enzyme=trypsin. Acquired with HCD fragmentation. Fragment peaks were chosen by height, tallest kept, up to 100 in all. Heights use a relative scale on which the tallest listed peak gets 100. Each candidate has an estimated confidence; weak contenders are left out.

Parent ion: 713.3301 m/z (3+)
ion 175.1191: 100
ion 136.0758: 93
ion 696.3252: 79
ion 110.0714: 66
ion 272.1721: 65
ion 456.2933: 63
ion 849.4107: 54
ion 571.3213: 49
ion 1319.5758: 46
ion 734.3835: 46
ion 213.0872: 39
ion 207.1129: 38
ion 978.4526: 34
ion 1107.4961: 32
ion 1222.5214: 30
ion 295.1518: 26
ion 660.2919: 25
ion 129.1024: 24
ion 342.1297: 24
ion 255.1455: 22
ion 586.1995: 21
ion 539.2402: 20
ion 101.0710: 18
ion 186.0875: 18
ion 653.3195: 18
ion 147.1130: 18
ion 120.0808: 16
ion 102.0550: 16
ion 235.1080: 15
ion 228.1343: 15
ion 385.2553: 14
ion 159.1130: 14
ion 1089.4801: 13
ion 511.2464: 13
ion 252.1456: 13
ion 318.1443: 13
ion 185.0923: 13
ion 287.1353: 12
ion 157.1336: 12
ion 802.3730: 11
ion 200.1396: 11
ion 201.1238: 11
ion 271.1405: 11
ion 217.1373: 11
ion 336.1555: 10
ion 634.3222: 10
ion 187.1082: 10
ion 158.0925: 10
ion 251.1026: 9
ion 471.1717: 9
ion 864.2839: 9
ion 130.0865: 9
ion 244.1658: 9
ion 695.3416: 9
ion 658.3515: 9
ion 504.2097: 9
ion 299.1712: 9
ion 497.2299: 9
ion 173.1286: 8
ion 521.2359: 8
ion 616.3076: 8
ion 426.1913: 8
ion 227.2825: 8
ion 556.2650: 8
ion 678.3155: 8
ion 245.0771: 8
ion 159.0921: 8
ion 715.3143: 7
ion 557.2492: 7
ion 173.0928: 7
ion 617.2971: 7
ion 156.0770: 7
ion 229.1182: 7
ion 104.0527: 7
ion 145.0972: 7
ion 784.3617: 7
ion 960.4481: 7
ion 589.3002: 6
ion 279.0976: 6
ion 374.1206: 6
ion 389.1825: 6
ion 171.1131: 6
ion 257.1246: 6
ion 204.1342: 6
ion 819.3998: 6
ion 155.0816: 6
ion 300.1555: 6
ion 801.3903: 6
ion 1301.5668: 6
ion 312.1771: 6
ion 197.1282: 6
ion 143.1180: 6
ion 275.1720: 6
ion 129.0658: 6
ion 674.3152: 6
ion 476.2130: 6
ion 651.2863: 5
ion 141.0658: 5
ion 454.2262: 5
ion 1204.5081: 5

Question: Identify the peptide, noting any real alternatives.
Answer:
* AYTANLGQPDEEDYDAIPR - 99%

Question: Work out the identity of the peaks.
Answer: 101.0710 (imm. Q), 102.0550 (imm. E), 136.0758 (imm. Y), 143.1180 (int(LG-CO)), 145.0972 (int(TA-CO)), 155.0816 (int(TA-H2O)), 158.0925 (y1-NH3), 171.1131 (int(LG)), 173.0928 (int(TA)), 175.1191 (y1), 185.0923 (int(PD-CO)), 186.0875 (int(AN)), 200.1396 (int(NL-CO)), 207.1129 (a2), 213.0872 (int(PD)), 228.1343 (int(NL)), 235.1080 (b2), 245.0771 (int(DE)), 251.1026 (int(DY-CO)), 255.1455 (y2-NH3), 272.1721 (y2), 279.0976 (int(DY)), 287.1353 (int(TAN)), 299.1712 (int(ANL)), 300.1555 (int(DAI)), 318.1443 (b3-H2O), 336.1555 (b3), 342.1297 (int(PDE)), 374.1206 (int(DEE)), 385.2553 (y3), 389.1825 (b4-H2O), 456.2933 (y4), 471.1717 (int(PDEE)), 504.2097 (b5-NH3), 521.2359 (b5), 571.3213 (y5), 586.1995 (int(PDEED)), 616.3076 (b6-H2O), 617.2971 (b6-NH3), 634.3222 (b6), 651.2863 (y11-H2O^2), 660.2919 (y11^2), 674.3152 (b7-NH3), 715.3143 (y12-H2O^2), 734.3835 (y6), 801.3903 (b8-H2O), 802.3730 (b8-NH3), 819.3998 (b8), 849.4107 (y7), 960.4481 (y8-H2O), 978.4526 (y8), 1089.4801 (y9-H2O), 1107.4961 (y9), 1204.5081 (y10-H2O), 1222.5214 (y10), 1301.5668 (y11-H2O), 1319.5758 (y11)

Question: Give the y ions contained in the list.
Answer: y1, y2, y3, y4, y5, y6, y7, y8, y9, y10 and y11.